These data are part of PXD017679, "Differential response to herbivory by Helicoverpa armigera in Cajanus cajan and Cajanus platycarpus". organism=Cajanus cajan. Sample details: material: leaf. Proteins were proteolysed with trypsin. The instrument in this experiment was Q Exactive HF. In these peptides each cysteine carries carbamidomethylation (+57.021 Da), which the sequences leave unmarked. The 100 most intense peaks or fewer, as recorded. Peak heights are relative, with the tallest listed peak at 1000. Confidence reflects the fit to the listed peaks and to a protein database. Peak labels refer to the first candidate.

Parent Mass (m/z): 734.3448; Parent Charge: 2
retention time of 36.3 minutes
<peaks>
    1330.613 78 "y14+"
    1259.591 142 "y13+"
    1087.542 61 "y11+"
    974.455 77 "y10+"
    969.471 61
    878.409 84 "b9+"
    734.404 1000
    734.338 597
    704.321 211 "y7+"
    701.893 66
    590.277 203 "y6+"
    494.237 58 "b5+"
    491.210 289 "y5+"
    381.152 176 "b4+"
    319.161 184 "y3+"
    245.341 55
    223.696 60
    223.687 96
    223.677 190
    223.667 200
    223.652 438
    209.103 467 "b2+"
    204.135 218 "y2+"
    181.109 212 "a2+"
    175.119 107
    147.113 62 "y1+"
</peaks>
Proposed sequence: HAGDLGNVNVGDDGK
P(correct): 99%
Formula: C59H94N20O24 | Error: +0.0 ppm | Backbone bonds with an ion: 10 of 14 | Neutral mass: 1466.675 Da | Stretches of unproven order: G3-D4, G6-V8, G11-D12